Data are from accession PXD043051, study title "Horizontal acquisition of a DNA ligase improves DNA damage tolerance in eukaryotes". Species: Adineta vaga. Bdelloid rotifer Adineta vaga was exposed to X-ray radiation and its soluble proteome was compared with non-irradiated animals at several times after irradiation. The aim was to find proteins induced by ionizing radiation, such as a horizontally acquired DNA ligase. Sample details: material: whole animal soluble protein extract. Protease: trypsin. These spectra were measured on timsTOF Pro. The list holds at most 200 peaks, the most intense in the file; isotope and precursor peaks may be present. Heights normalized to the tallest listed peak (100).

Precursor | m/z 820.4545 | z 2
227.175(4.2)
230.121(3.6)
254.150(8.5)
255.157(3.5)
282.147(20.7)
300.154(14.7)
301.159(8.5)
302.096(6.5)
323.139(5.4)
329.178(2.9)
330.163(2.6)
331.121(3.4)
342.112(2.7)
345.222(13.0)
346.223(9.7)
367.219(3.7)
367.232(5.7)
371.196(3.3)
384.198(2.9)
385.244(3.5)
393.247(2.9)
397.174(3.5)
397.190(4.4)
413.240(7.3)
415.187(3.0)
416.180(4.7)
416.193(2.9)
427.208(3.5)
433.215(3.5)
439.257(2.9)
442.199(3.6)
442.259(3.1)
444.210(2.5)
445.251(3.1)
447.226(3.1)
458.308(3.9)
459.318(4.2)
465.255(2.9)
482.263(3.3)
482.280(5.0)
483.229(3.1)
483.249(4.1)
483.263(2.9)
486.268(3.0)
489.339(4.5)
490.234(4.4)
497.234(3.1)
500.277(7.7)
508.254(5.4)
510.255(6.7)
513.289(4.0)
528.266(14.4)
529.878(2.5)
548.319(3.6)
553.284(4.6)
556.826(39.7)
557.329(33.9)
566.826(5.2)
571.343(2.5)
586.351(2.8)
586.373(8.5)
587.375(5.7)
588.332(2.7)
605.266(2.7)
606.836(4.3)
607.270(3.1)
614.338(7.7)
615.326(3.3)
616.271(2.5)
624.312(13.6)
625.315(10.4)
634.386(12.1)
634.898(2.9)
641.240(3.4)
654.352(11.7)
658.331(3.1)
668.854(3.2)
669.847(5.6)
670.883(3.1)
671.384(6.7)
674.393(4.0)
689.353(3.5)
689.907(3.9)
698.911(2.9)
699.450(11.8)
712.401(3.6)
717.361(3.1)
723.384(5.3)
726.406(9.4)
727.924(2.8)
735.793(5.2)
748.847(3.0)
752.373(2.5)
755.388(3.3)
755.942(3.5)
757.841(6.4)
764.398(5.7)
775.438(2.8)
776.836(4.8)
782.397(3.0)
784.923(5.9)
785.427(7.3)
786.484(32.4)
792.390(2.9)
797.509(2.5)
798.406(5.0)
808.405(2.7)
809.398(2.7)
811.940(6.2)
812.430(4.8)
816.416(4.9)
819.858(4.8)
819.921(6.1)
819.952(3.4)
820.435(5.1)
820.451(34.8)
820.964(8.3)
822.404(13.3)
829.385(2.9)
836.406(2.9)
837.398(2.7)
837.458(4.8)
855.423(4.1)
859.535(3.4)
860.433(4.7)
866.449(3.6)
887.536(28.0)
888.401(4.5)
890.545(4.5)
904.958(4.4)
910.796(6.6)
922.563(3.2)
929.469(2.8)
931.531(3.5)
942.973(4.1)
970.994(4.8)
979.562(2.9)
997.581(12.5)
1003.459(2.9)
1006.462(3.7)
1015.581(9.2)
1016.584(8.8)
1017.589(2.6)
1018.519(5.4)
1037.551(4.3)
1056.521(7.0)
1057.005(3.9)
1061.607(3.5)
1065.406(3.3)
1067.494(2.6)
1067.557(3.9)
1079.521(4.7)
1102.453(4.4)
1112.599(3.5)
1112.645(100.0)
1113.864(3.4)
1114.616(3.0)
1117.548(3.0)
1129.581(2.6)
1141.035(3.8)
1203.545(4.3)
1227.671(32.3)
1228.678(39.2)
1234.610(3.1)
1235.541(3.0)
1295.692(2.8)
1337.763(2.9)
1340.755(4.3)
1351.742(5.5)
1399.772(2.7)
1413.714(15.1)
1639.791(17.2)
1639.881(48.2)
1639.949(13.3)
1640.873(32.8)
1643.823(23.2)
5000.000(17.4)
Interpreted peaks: 345.22 y3 +GIR, 458.31 y4 +I, 586.37 y5 +Q, 699.45 y6 +I, 786.48 y7 +S, 887.54 y8 +T, 1015.58 y9 +Q, 1112.65 y10 +P, 556.83 y10++, 1227.67 y11 +D, 614.34 y11++, 1340.76 y12 +I, 670.88 y12++, 755.94 y14++ +GL, 300.15 b3 +EGL, 413.24 b4 +I, 528.27 b5 +D, 1295.69 b12, 997.58 y9-H2O, 548.32 y10-NH3++, 282.15 b3-H2O, 510.26 b5-H2O, 836.41 b8-H2O, 837.40 b8-NH3, 385.24 a4, 811.94 p-NH3++, 820.45 p++, 227.18 internal LI, 439.26 internal LIDP, 557.33 y10++ isotope, 587.38 y5 isotope, 1016.58 y9 isotope, 1017.59 y9 2nd isotope, 1228.68 y11 isotope
ID: EGLIDPQTSIQIGIR
Certainty: very high
Modifications: none
Formula: C71H122N20O24
Calculated mass: 1638.8941 Da
Intensity explained: 41%
Bond coverage: 11 of 14